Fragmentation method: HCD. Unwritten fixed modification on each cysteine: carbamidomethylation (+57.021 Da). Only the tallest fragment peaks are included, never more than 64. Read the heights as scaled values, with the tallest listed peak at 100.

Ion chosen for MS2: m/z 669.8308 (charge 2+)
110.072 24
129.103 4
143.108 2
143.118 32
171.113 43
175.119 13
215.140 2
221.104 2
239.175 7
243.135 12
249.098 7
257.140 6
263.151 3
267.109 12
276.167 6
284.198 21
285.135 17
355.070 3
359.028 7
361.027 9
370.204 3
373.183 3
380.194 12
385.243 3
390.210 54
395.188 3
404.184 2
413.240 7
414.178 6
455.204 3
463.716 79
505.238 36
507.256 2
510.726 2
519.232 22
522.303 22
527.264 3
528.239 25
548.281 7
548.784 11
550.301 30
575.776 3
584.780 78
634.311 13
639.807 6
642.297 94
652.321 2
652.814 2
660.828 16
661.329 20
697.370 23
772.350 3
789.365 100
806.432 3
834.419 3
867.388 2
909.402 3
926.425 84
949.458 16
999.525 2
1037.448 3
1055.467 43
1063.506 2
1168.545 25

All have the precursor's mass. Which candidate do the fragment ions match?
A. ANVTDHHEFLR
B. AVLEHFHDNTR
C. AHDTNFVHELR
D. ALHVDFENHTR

B

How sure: 99%
Ion assignments: imm. H (110.07); a2 (143.12); b2 (171.11); y1 (175.12); internal-LE-CO (215.14); internal-LE (243.14); internal-EH-H2O (249.10); internal-HF-CO (257.14); internal-EH (267.11); y2 (276.17); b3 (284.20); internal-HF (285.14); y3-NH3 (373.18); internal-LEH (380.19); a4 (385.24); y3 (390.21); y6²⁺ (395.19); b4 (413.24); internal-EHF (414.18); y7-NH3²⁺ (455.20); y7²⁺ (463.72); y4 (505.24); y8-H2O²⁺ (519.23); a5 (522.30); internal-LEHF (527.26); y8²⁺ (528.24); b5 (550.30); y9-H2O²⁺ (575.78); y9²⁺ (584.78); y10²⁺ (634.31); y5 (642.30); p-H2O²⁺ (660.83); p-H2O²⁺ isotope (661.33); b6 (697.37); y6 (789.37); y7-NH3 (909.40); y7 (926.43); b8 (949.46); y8-H2O (1037.45); y8 (1055.47); b9 (1063.51); y9 (1168.55)